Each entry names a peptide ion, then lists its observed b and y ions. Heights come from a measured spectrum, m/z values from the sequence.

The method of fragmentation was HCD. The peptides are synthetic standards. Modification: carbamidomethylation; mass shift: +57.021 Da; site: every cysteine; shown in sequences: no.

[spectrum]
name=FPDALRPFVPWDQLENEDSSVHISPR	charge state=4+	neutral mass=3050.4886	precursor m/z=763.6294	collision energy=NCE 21
         m/z         相対強度           帰属
======================================
    245.1284          787           b2
    272.1717          214           y2
    305.1770          449       y5(2+)
    359.2037          726           y3
    360.1554          174           b3
    431.1925          175           b4
    441.7432          881       y8(2+)
    472.2878          401           y4
    472.7531          141       b8(2+)
    499.2567          196       y9(2+)
    522.2873         3025       b9(2+)
    537.5972          323      y14(3+)
    544.2766          157           b5
    563.7780          204      y10(2+)
    570.8137          699      b10(2+)
    575.9395          242      y15(3+)
    609.3467          505           y5
    620.7994          957      y11(2+)
    663.8533         1005      b11(2+)
    670.3168        10000      y17(3+)
    685.3207         3027      y12(2+)
    700.3777          439           b6
    721.3668         1410      b12(2+)
    741.8628         1873      y13(2+)
    784.7134          323      y20(3+)
    785.3961         1816      b13(2+)
    805.8921         1586      y14(2+)
    836.7471          454      y21(3+)
    841.9381         1211      b14(2+)
    860.7433          299      b22(3+)
    863.4056         1721      y15(2+)
    874.4418          471      y22(3+)
    898.1208          431      y23(3+)
    898.4380         1078      b23(3+)
    906.4594          529      b15(2+)
    927.4487          238      b24(3+)
    936.4631         2188      y24(3+)
    944.4988          150           b8
    956.4452          707      y16(2+)
    963.4809          170      b16(2+)
    968.8140          518      y25(3+)
    997.5061          182           y9
   1004.9716         2404      y17(2+)
   1043.5673         3452           b9
   1085.5156          286      b18(2+)
   1326.6993          178          b11

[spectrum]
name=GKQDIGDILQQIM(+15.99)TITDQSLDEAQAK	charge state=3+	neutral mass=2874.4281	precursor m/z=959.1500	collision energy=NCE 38
         m/z         相対強度           帰属
======================================
    147.1128         2695           y1
    186.1237         4902           b2
    218.1499         5464           y2
    314.1823         2603           b3
    346.2085         5142           y3
    414.2165          951       b8(2+)
    417.2456         9238           y4
    429.2092         6143           b4
    431.2193          757       y8(2+)
    542.2933         6514           b5
    546.2882         8242           y5
    598.8171         1115      b11(2+)
    599.3148         3105           b6
    655.3591         1752      b12(2+)
    661.3151         8291           y6
    714.3417         6680           b7
    774.3992         4133           y7
    827.4258         6709           b8
    861.4312         6743           y8
    940.5098         4529           b9
    989.4898         3108           y9
   1068.5684         2939          b10
   1104.5167         3787          y10
   1196.6270         3040          b11
   1205.5645        10000          y11
   1309.7111         1283          b12
   1318.6486         2351          y12
   1419.6962         2046          y13

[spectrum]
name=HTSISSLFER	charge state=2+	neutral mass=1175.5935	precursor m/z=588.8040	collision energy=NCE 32
         m/z         相対強度           帰属
======================================
    175.1190         2230           y1
    239.1139         5332           b2
    326.1459          276           b3
    439.2299          367           b4
    451.2299          315           y3
    564.3140          290           y4
    651.3461          873           y5
    726.3781          237           b7
    738.3781         2539           y6
    851.4622         1484           y7
    938.4942        10000           y8
   1039.5419         7842           y9

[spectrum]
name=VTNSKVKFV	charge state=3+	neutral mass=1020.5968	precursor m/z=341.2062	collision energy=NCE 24
         m/z         相対強度           帰属
======================================
    118.0863          333           y1
    201.1234          224           b2
    246.6627           14       y4(2+)
    265.1547          880           y2
    310.7101           40       y5(2+)
    315.1663           13           b3
    354.2262          212       y6(2+)
    379.2320           40       b7(2+)
    393.2496          416           y3
    402.1983           13           b4
    411.2476         1157       y7(2+)
    452.7662         1048       b8(2+)
    461.7715        10000       y8(2+)
    492.3181          423           y4
    530.2933          489           b5
    620.4130          300           y5
    629.3617           36           b6
    707.4450         1107           y6
    757.4567           26           b7
    821.4880          142           y7

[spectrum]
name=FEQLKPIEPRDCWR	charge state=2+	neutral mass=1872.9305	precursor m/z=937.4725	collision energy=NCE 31
         m/z         相対強度           帰属
======================================
    175.1190         3459           y1
    405.1768        10000           b3
    518.2609         2964           b4
    521.2289         9873           y3
    614.7982         2075       y9(2+)
    735.3878         1731      y11(2+)
    799.4170         6348      y12(2+)
    863.9383         1732      y13(2+)
    889.4097         7227           y6
    985.5353         4797           b8
   1228.5891         4780           y9
   1353.7162         6699          b11

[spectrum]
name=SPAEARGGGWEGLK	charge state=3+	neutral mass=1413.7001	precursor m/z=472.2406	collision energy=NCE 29
         m/z         相対強度           帰属
======================================
    147.1128          988           y1
    185.0921         1032           b2
    256.1292          247           b3
    260.1969          239           y2
    317.2183          788           y3
    446.2609          137           y4
    515.7751         1923      y10(2+)
    578.2625           49      b12(2+)
    580.2964         2600      y11(2+)
    615.8149        10000      y12(2+)
    664.3413         1774      y13(2+)
    803.4046          176           y8
    969.4537           40          b10
   1155.5178          147          b12

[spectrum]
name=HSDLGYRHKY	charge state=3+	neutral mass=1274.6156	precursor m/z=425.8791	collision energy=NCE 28
         m/z         相対強度           帰属
======================================
    182.0812         5204           y1
    225.0982         3196           b2
    310.1761         2484           y2
    340.1252         5238           b3
    412.2141          902       y6(2+)
    415.2012         1913       b7(2+)
    453.2092          598           b4
    468.7561         6721       y7(2+)
    483.7307         4261       b8(2+)
    510.2307         1116           b5
    526.2696         1700       y8(2+)
    547.7781         8563       b9(2+)
    569.7856        10000       y9(2+)
    603.3362          815           y4
    673.2940          752           b6
    766.3995          671           y5
    823.4210         1692           y6
    829.3951         2725           b7

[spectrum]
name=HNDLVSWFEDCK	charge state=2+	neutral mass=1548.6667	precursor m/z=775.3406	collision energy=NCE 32
         m/z         相対強度           帰属
======================================
    147.1128         1592           y1
    252.1091         6436           b2
    307.1435        10000           y2
    367.1360         3936           b3
    422.1704         3130           y3
    426.7036           65       b7(2+)
    480.2201         3633           b4
    500.2378           72       b8(2+)
    551.2130         2595           y4
    579.2885         3391           b5
    666.3206         1173           b6
    698.2814         3296           y5
    852.3999         1011           b7
    884.3607         1597           y6
    971.3928         4124           y7
    999.4683          577           b8
   1070.4612         1609           y8
   1128.5109          405           b9
   1183.5452          892           y9
   1243.5378          954          b10
   1298.5721         1541          y10
   1403.5685          143          b11
   1412.6151         1923          y11

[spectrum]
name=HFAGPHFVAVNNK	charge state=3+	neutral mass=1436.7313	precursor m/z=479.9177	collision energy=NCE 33
         m/z         相対強度           帰属
======================================
    131.0815           29       y2(2+)
    147.1128         1667           y1
    255.6266           59       b5(2+)
    261.1557         1705           y2
    285.1346         2578           b2
    324.1561        10000       b6(2+)
    356.1717          296           b3
    375.1987         2129           y3
    397.6903         5371       b7(2+)
    413.1932         3242           b4
    447.2245         3169       b8(2+)
    464.7536          279       y8(2+)
    474.2671         1190           y4
    482.7430         4497       b9(2+)
    510.2459         3984           b5
    513.2800          285       y9(2+)
    532.2772          459      b10(2+)
    541.7907          363      y10(2+)
    545.3042         2595           y5
    577.3093          877      y11(2+)
    589.2987          290      b11(2+)
    644.3726         2137           y6
    647.3049         2144           b6
    650.8435          898      y12(2+)
    791.4410         1315           y7
    794.3733          253           b7
    893.4417          305           b8
    928.4999          222           y8
    964.4788          192           b9
   1063.5472           87          b10
   1177.5901           81          b11

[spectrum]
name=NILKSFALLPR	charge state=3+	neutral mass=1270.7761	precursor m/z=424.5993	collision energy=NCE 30
         m/z         相対強度           帰属
======================================
    136.5895          309       y2(2+)
    175.1190         2394           y1
    193.1315          326       y3(2+)
    228.1343         1907           b2
    249.6736          189       y4(2+)
    272.1717        10000           y2
    341.2183          424           b3
    385.2558         6294           y3
    466.2898         2025       y8(2+)
    498.3398         7124           y4
    522.8318         1236       y9(2+)
    556.3453          278           b5
    569.3770         3394           y5
    579.3739          127      y10(2+)
    703.4138          268           b6
    716.4454         2512           y6
    774.4509          719           b7
    803.4774         9678           y7
    887.5349          145           b8
    931.5724          514           y8

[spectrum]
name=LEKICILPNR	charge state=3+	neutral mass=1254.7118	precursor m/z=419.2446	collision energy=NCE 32
         m/z         相対強度           帰属
======================================
    175.1190         2118           y1
    193.6110          634       y3(2+)
    243.1339          663           b2
    289.1619          419           y2
    322.6754          602       b5(2+)
    371.2289          676           b3
    386.2146        10000           y3
    484.3130          341           b4
    499.2987         2323           y4
    507.2999          692       y8(2+)
    571.8212          942       y9(2+)
    612.3828          775           y5
    644.3436         1614           b5
    757.4277         1234           b6
    772.4134         1348           y6
    885.4975          857           y7

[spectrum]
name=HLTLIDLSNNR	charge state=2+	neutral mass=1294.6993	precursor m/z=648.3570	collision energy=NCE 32
         m/z         相対強度           帰属
======================================
    175.1190          319           y1
    251.1503         7832           b2
    352.1979         1041           b3
    465.2820          590           b4
    490.2368          466           y4
    578.3661          248           b5
    603.3209         2517           y5
    693.3930          421           b6
    718.3478         1761           y6
    831.4319         1896           y7
    944.5160         2106           y8
   1045.5636        10000           y9
   1158.6477         2362          y10